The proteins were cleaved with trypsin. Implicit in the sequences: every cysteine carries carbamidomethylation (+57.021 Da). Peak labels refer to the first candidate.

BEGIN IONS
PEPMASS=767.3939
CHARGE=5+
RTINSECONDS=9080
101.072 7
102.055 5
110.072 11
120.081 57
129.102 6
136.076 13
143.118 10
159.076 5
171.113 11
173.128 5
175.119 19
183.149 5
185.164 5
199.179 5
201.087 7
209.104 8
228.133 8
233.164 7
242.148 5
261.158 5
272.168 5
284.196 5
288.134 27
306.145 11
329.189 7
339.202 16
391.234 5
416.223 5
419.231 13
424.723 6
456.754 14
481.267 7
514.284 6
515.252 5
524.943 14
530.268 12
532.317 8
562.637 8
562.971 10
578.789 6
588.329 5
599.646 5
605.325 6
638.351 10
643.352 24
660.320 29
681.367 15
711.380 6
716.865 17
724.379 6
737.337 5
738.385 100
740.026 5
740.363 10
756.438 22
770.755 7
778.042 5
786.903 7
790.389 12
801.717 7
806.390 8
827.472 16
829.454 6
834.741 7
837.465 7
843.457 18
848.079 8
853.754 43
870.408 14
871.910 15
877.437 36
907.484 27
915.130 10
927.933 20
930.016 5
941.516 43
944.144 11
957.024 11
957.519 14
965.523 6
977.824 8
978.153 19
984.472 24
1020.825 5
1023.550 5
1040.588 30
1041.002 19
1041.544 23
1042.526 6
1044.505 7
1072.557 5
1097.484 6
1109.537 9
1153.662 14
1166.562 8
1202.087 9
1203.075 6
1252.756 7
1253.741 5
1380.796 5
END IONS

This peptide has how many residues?
Residue count: 34.

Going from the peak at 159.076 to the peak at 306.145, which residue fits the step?
The distance between the peaks is 147.069, which fits the residue mass of phenylalanine (F), 147.068.

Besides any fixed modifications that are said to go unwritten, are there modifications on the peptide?
Negative.

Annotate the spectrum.
175.119 -> y1 | 515.252 -> y4 | 456.754 -> y7++ | 578.789 -> y9++ | 660.320 -> y10++ | 716.865 -> y11++ | 790.389 -> y12++ | 870.408 -> y13++ | 927.933 -> y14++ | 984.472 -> y15++ | 1041.002 -> y16++ | 1109.537 -> y17++ | 740.026 -> y17+++ | 1166.562 -> y18++ | 778.042 -> y18+++ | 1202.087 -> y19++ | 801.717 -> y19+++ | 834.741 -> y20+++ | 853.754 -> y21+++ | 877.437 -> y22+++ | 915.130 -> y23+++ | 944.144 -> y24+++ | 977.824 -> y25+++ | 1020.825 -> y26+++ | 1044.505 -> y27+++ | 159.076 -> b2 | 306.145 -> b3 | 419.231 -> b4 | 532.317 -> b5 | 288.134 -> b3-H2O | 1072.557 -> b11-H2O | 391.234 -> a4 | 143.118 -> internal LG-CO | 171.113 -> internal LG | 201.087 -> internal AE | 228.133 -> internal AGV | 233.164 -> internal FL-CO | 242.148 -> internal QI | 261.158 -> internal FL | 284.196 -> internal LLG | 101.072 -> Q immonium | 102.055 -> E immonium | 110.072 -> H immonium | 120.081 -> F immonium | 136.076 -> Y immonium | 740.363 -> y17+++ isotope | 978.153 -> y25+++ isotope

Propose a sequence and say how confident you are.
GTFLLGLAETSLAGVANHLLDCFIYEDQIRPQDR [very high, 99%]